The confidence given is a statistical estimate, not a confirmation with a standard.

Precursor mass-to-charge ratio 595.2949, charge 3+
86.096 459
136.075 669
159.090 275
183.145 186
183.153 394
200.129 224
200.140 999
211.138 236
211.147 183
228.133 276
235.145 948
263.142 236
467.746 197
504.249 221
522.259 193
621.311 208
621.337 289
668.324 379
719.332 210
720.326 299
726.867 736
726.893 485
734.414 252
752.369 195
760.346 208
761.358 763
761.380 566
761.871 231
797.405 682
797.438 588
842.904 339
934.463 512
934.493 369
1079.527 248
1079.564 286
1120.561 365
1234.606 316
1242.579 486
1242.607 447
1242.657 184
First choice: VYWTNWHTGTISYR
Confidence: near certain, 99%
Runners-up: nothing close
Formula: C84H114N22O22
Precursor error: +8.4 ppm
Source protein: Prolow-density lipoprotein receptor-related protein 1 (LRP1, Q07954)
Protein positions: 3914-3927
Neutral mass: 1782.863 Da
Fragment ions: 86.096 = immonium L/I, 136.075 = immonium Y, 159.090 = immonium W, 235.145 = a2, 263.142 = b2, 467.746 = y8++, 621.337 = y5-H2O, 668.324 = y11++, 752.369 = y12-H2O++, 761.358 = y12++, 797.405 = y7, 842.904 = y13++, 934.463 = y8, 1120.561 = y9, 1234.606 = y10

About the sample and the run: Sample: Homo sapiens. Proteolysis: trypsin. Instrument = TripleTOF 5600.